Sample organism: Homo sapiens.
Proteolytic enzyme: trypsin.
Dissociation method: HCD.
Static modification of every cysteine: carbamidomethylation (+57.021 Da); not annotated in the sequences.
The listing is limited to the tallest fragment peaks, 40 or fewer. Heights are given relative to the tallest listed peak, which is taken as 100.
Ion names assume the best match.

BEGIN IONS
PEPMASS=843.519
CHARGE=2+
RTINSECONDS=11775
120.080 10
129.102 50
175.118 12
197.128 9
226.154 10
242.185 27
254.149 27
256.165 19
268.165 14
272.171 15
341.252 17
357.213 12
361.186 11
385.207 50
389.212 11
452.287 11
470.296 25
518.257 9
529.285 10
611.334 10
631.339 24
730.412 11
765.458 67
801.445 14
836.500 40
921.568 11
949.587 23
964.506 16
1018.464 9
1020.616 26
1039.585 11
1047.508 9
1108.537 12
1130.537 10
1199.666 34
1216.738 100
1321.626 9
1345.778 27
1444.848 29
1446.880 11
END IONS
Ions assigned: 175.118 y1, 272.171 y2, 765.458 y7, 836.500 y8, 949.587 y9, 1020.616 y10, 1216.738 y12, 1345.778 y13, 1444.848 y14, 242.185 b2, 341.252 b3, 470.296 b4, 921.568 b9, 452.287 b4-H2O, 197.128 int PV, 256.165 int ALA, 268.165 int PVA, 357.213 int KVE
Proposed peptides:
1. IKVEPVALAPSPVIPR (prob. 99%)
Calculated monoisotopic mass: 1685.0240 Da; Protein: Transcription initiation factor TFIID subunit 3 (TAF3, Q5VWG9); Location: 745-760; Taxon: Homo sapiens; Observed mass: 1685.023 Da